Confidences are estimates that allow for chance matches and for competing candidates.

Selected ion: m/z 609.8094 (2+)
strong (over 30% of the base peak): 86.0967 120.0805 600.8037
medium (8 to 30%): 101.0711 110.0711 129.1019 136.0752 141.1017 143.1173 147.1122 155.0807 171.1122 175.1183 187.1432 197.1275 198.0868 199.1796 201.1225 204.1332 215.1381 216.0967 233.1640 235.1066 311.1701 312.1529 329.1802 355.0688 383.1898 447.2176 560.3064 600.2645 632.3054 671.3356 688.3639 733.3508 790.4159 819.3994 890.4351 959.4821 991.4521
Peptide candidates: {"QSLAMQLNE(cam)K": "moderate"}
Neutral mass: 1217.604 Da
Fragment matches: Imm-L/I 86.0967, p-H2O++ 600.8037, y4 560.3064, y1-H2O 129.1019, y6 819.3994, a1 101.0711, b4-NH3 383.1898, y5 688.3639, y7 890.4351, internal-SL 201.1225, y3 447.2176, y5-NH3 671.3356, y1 147.1122, b3-NH3 312.1529, b3 329.1802, b2 216.0967, b3-H2O 311.1701, b2-H2O 198.0868

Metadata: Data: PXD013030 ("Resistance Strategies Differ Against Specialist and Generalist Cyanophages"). Conditions of this sample: organism: Synechococcus; treatment: cyanophage infection. Protein cleavage by trypsin. Data were collected with HCD fragmentation on Q Exactive.